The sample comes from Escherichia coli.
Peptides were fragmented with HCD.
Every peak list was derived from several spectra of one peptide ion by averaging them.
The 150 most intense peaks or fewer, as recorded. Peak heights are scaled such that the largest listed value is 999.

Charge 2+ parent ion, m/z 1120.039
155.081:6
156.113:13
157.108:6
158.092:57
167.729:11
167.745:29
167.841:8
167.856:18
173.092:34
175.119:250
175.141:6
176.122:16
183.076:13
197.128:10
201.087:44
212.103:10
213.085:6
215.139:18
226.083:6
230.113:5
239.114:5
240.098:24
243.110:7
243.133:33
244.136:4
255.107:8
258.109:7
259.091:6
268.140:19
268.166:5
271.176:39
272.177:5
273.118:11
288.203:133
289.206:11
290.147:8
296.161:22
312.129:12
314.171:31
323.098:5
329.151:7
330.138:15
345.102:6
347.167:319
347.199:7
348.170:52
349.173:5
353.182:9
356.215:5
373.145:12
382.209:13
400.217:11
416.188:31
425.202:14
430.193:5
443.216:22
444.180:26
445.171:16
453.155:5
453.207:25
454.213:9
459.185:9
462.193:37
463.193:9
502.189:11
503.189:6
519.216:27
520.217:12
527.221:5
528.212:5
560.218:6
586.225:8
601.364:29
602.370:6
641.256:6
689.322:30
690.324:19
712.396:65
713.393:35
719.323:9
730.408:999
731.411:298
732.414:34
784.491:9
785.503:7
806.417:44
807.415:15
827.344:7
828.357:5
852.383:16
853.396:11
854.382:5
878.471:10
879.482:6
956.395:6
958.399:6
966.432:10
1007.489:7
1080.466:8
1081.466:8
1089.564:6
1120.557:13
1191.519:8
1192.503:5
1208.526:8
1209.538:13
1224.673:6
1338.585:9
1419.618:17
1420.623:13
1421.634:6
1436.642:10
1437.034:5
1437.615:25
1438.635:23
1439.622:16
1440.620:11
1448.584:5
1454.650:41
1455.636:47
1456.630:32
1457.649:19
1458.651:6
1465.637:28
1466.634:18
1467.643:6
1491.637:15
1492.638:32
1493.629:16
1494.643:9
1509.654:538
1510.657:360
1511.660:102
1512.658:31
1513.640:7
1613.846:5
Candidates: {"AISSSKRTAEQNNYGIGN(deam)GDR": "90%"}
Mods: deamidation on N18; Chemical formula: C90H147N31O36; Calculated mass: 2238.0625 Da; Explained intensity: 46%; Stretches of unproven order: A1-R7, T8-E10, G15-I16
Peaks accounted for:
  1509.654 y14
  1510.657 y14 13C
  347.167 y3
  175.119 y1
  1511.660 y14 13C2
  158.092 y1-NH3
  348.170 y3 13C
  201.087 int(AE)
  462.193 y4
  173.092 int(TA)
  1492.638 y14-NH3
  1512.658 y14 13C3
  689.322 y7
  519.216 y5
  444.180 y4-H2O
  240.098 int(EQ-H2O)
  690.324 y7 13C
  445.171 y4-NH3
  1493.629 y14-NH3 13C
  852.383 y8
  176.122 y1 13C
  1491.637 y14-H2O
  330.138 y3-NH3
  183.076 int(AE-H2O)
  520.217 int(QNNY)
  273.118 y2-NH3
  502.189 y5-NH3
  853.396 y8 13C
  966.432 y9
  463.193 y4 13C
  1494.643 y14-NH3 13C2
  1080.466 y10
  1081.466 y10 13C
  1208.526 y11
  290.147 y2
  329.151 y3-H2O
  243.110 int(QN)
  258.109 int(EQ)
  503.189 y5-NH3 13C
  157.108 y1-H2O
  155.081 int(TA-H2O)
  345.102 int(GN(deam)GD)
  230.113 int(EQ-CO)
  349.173 y3 13C2
  430.193 int(TAEQ)